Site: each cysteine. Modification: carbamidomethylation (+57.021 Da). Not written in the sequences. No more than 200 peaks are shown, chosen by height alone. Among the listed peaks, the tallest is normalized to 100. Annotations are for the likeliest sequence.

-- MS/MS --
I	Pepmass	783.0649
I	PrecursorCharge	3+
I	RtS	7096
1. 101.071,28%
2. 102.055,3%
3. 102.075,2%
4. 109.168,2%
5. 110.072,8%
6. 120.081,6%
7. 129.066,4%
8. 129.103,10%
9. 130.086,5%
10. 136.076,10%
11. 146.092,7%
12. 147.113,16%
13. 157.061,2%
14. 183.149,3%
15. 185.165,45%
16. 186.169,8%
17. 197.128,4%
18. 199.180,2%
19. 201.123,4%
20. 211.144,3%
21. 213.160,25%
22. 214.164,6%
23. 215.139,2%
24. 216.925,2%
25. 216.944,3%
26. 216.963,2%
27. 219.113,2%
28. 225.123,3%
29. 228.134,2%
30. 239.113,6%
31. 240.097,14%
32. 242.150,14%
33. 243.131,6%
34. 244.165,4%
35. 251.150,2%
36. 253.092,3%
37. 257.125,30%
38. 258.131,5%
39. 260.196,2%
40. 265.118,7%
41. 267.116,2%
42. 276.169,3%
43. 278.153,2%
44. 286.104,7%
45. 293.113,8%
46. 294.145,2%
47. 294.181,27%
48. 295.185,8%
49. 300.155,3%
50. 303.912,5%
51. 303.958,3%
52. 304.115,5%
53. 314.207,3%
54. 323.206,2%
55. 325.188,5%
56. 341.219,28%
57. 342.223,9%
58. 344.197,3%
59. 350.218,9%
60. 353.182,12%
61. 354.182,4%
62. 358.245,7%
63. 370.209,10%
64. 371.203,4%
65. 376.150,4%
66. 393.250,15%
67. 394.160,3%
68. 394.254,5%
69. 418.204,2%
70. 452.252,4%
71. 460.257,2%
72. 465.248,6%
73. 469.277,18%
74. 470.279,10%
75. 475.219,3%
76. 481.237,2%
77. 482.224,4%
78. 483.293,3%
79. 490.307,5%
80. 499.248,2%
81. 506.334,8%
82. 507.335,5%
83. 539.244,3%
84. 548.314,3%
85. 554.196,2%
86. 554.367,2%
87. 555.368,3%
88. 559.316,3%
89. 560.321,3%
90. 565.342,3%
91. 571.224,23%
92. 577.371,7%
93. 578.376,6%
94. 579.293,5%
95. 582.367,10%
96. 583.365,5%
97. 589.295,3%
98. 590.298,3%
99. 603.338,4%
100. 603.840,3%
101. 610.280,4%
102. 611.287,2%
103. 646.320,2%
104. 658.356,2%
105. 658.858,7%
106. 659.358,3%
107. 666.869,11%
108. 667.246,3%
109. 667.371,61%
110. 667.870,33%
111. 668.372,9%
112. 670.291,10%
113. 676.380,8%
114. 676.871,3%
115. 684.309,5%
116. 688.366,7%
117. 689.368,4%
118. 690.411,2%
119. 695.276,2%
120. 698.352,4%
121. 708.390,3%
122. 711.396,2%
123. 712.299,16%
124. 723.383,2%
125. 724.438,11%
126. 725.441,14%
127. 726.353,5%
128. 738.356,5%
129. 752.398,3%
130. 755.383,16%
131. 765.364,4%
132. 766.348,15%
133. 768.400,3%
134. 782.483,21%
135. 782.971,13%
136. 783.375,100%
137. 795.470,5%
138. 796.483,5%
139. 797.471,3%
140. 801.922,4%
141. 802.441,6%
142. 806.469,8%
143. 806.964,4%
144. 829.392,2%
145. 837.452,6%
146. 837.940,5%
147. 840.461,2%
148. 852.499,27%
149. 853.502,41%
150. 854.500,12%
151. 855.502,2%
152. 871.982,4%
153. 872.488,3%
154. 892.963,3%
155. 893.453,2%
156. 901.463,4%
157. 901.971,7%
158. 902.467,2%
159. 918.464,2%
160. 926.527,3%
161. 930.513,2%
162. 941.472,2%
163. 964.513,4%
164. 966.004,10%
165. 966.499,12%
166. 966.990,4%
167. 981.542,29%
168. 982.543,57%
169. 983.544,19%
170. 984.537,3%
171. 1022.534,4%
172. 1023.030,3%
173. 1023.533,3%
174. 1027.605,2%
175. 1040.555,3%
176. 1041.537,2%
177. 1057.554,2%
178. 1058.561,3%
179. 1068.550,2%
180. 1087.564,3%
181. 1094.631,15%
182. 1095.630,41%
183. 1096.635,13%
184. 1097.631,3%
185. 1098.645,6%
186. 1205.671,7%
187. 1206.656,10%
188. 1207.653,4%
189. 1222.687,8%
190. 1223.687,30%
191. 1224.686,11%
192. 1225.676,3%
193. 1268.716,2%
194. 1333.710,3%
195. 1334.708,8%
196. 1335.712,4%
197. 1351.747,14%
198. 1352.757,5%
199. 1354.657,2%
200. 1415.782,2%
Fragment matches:
- y1, 147.113
- y2, 278.153
- y12^2, 688.366
- y13^2, 752.398
- y14^2, 801.922
- y15^2, 837.452
- y16^2, 901.463
- y17^2, 966.004
- y18^2, 1022.534
- b3, 304.115
- y1-18, 129.103
- y1-17, 130.086
- y10-18^2, 579.293
- y16-17^2, 892.963
- b2-18, 157.061
- b3-18, 286.104
- Imm-Q, 101.071
- Imm-E, 102.055
- Imm-Q isotope, 102.075
- y16^2 isotope, 901.971
- y16^2 2nd isotope, 902.467
- y17^2 isotope, 966.499
- y18^2 isotope, 1023.030
- y18^2 2nd isotope, 1023.533
Proposed sequence: SSEIEQAVQSLDRN[+0.9840]GIDLLMK 35%
Observed mass: 2346.173 Da

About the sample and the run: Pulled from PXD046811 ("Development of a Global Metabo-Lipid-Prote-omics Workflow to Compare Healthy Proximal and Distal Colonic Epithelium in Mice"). Organism: Mus musculus. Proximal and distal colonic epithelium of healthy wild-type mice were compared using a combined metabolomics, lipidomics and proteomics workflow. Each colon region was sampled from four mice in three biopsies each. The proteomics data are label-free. The sample: genotype: wild type; health: healthy. Digestion protease: trypsin. Fragmentation was carried out by HCD, with Q Exactive HF-X as the instrument.